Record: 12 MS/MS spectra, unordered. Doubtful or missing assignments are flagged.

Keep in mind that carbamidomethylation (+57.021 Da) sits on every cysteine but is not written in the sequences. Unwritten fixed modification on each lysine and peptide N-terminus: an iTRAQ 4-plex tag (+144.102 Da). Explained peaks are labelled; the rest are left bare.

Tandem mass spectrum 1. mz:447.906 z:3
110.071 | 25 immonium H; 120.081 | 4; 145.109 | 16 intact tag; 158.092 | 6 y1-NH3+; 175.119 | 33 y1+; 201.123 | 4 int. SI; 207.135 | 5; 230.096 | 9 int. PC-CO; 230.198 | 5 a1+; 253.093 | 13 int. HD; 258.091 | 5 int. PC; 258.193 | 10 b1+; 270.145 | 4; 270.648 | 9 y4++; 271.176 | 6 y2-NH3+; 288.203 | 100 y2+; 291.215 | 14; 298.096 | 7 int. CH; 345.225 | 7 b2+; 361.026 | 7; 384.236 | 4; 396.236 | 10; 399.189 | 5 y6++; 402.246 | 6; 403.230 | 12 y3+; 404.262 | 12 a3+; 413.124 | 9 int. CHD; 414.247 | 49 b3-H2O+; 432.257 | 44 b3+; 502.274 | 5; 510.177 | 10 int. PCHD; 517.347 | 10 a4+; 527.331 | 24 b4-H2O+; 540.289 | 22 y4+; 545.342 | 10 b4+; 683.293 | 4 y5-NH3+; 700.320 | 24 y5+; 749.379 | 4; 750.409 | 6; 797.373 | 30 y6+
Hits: {"LSSIPCHDIR": 0.99}
Calculated mass: 1340.6993 Da | Matched intensity: 88% | Order not shown by the fragments: none

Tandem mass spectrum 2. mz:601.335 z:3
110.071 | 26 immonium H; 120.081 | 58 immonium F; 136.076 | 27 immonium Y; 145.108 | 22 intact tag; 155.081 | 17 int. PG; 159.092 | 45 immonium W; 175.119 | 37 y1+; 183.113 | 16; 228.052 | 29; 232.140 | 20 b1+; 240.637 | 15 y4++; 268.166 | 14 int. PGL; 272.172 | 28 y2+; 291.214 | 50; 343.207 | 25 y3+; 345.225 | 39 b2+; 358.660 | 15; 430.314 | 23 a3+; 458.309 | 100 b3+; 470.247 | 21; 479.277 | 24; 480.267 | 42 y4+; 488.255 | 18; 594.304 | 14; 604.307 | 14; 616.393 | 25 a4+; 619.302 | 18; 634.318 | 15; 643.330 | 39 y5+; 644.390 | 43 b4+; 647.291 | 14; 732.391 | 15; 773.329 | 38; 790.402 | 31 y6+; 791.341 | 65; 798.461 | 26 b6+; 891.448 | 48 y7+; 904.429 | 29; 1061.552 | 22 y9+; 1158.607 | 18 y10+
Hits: {"SLLWPGLTFYHAPR": 0.99}
Calculated mass: 1800.9797 Da | Matched intensity: 67% | Order not shown by the fragments: none

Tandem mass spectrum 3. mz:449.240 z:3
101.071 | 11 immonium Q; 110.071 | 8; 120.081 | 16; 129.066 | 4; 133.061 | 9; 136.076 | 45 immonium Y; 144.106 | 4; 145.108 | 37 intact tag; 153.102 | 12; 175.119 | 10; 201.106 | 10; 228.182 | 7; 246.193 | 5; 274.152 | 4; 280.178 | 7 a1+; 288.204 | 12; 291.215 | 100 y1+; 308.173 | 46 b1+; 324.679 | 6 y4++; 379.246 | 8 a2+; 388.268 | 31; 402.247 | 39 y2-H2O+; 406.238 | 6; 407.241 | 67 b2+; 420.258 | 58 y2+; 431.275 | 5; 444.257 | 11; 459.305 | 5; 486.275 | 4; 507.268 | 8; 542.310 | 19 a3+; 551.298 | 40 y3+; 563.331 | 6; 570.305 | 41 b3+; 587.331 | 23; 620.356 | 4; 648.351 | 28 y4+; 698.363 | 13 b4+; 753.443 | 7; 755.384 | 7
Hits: {"YVYQPMEK": 0.99}
Calculated mass: 1344.6991 Da | Matched intensity: 72% | Order not shown by the fragments: none

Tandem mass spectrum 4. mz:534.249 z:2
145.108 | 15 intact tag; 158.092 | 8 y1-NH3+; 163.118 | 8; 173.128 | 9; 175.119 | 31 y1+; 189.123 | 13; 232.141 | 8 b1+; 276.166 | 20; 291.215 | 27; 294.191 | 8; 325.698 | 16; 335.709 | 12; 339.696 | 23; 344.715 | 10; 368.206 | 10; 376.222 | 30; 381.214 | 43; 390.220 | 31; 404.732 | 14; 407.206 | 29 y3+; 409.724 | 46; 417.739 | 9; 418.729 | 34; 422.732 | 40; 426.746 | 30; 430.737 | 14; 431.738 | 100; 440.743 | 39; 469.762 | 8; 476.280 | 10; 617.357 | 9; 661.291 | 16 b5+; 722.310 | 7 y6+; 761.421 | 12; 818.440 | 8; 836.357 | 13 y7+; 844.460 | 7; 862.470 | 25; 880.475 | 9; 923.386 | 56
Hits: {"SNAEDTMR": 0.90}
Calculated mass: 1066.4835 Da | Matched intensity: 15% | Order not shown by the fragments: A3-D5, T6-M7

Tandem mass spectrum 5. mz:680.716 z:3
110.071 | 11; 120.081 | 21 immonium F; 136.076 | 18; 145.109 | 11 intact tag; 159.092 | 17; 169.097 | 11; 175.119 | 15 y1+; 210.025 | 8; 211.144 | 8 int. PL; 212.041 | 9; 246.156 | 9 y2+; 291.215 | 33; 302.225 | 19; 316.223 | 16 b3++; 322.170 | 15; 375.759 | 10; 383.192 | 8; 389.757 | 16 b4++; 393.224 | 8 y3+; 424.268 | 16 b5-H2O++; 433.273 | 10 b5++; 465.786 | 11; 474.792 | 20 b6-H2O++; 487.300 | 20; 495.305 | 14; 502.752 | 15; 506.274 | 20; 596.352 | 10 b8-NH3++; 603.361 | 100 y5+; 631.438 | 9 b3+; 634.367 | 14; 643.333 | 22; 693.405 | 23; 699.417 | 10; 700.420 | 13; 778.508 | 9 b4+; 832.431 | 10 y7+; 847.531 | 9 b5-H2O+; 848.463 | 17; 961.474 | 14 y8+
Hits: {"KTIFSTLENDPLFAR": 0.99}
Calculated mass: 2039.1295 Da | Matched intensity: 48% | Order not shown by the fragments: K1-I3, T6-L7, N9-D10, P11-L12

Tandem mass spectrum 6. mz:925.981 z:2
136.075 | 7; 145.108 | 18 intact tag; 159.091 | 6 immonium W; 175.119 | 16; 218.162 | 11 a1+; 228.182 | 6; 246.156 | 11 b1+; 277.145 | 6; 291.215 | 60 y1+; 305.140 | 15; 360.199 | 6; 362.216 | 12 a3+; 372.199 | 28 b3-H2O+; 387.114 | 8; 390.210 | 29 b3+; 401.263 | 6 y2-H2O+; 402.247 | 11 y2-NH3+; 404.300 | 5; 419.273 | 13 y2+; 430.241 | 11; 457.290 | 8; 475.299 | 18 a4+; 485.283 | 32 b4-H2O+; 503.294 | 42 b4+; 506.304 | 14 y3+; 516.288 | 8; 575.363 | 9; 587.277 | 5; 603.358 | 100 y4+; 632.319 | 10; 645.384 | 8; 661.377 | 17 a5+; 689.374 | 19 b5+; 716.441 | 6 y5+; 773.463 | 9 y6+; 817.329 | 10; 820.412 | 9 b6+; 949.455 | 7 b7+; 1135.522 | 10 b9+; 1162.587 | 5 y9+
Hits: {"TGSLWMEEGLPSQK": 0.99}
Calculated mass: 1849.9488 Da | Matched intensity: 78% | Order not shown by the fragments: G2-S3

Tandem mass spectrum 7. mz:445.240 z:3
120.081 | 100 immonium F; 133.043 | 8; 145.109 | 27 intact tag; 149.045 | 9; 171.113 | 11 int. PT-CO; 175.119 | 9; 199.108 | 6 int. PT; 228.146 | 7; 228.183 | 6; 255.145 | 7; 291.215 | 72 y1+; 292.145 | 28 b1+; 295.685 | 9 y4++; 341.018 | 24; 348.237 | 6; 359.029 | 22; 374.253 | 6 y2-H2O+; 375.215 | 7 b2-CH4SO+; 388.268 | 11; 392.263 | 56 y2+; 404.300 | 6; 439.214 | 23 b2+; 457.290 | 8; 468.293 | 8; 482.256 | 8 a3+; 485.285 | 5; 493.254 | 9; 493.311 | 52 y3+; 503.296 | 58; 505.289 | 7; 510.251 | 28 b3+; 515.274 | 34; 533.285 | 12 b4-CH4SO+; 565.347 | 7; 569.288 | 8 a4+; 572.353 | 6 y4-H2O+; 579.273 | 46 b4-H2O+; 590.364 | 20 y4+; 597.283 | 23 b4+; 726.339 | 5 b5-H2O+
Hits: {"M[Oxidation]FASFPTTK": 0.99}
Calculated mass: 1332.6991 Da | Matched intensity: 69% | Order not shown by the fragments: none

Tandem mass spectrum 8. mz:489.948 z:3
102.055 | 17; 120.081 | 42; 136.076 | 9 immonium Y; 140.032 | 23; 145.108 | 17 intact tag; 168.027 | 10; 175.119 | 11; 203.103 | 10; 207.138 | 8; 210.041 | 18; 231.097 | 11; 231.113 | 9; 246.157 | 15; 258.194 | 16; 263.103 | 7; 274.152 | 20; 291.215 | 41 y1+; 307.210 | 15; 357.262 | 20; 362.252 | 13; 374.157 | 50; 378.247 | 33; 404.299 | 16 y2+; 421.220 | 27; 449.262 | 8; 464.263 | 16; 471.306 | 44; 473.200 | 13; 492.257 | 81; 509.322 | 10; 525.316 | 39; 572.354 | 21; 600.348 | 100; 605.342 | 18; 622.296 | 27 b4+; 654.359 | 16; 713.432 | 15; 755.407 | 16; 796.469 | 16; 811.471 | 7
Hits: {"YQADITDLLK": 0.90}
Calculated mass: 1466.8224 Da | Matched intensity: 12% | Order not shown by the fragments: Y1-D4, I5-L8

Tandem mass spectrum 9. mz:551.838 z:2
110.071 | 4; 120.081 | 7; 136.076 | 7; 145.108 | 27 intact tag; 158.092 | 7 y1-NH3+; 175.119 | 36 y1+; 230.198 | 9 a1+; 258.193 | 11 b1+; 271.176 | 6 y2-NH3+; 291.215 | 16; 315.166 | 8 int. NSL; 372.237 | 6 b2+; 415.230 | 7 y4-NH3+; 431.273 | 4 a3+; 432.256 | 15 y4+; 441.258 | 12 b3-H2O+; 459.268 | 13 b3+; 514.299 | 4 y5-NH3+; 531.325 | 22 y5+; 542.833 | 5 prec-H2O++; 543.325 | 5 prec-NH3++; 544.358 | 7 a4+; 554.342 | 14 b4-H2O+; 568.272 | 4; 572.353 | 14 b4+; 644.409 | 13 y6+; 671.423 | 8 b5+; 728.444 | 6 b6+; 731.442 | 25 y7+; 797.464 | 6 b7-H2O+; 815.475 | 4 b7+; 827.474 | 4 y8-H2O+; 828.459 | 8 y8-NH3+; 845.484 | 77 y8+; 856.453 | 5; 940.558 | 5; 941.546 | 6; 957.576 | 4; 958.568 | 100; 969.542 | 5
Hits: {"LNSLVGSLR": 0.99}
Calculated mass: 1101.6628 Da | Matched intensity: 70% | Order not shown by the fragments: none

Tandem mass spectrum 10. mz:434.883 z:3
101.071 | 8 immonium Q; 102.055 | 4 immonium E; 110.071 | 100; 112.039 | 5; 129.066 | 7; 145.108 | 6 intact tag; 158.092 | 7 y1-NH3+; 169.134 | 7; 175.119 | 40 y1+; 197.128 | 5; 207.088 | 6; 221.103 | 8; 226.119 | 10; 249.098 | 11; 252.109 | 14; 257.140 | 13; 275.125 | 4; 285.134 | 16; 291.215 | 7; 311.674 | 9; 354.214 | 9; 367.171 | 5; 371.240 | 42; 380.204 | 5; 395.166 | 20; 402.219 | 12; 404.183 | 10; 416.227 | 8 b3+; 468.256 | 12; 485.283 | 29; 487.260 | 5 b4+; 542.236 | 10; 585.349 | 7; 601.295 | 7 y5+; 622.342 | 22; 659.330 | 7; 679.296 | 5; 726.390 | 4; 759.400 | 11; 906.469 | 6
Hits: {"EAAASQPAEER": 0.90}
Calculated mass: 1301.6333 Da | Matched intensity: 16% | Order not shown by the fragments: E1-A3, S5-Q6, P7-E10

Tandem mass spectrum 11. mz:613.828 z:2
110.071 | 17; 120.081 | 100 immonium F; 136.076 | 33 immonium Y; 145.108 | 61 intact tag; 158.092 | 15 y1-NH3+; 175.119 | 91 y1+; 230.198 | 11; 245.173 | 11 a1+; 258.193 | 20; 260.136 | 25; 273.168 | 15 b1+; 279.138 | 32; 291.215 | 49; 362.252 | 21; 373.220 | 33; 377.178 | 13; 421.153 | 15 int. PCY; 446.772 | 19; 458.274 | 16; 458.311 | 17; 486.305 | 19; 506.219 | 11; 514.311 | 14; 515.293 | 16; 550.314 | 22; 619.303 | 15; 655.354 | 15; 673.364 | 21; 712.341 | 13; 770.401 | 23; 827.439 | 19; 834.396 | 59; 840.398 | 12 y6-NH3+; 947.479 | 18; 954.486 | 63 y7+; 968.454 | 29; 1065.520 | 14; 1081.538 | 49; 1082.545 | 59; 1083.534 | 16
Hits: {"QPCYVLFR": 0.55, "LQQFFNER with an M+1 precursor": 0.15}
Another sequence also explains some of the peaks.

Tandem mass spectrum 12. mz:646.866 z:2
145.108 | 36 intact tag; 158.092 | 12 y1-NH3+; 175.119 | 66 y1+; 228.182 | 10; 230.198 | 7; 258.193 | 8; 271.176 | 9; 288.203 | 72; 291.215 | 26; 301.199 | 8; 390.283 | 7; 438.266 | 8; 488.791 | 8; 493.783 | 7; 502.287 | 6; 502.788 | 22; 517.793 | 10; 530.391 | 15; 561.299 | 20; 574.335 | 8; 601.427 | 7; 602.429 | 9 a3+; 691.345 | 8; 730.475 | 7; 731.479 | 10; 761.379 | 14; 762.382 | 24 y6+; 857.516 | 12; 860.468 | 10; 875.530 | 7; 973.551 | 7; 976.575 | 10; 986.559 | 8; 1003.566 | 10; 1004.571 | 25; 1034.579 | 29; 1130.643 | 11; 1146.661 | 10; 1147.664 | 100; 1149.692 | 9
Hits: {"KNVVEMER": 0.80, "NKVVEMER": 0.10}
The order of two neighbouring residues is in doubt.

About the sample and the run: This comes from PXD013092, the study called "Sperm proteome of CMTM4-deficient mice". The material is from Mus musculus. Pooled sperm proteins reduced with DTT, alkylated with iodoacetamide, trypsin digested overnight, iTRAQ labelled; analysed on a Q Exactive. Conditions of this sample: material: sperm; itraq mix: Cmtm4 knockout and wild type. Digestion of the proteins employed trypsin. Acquired on Q Exactive.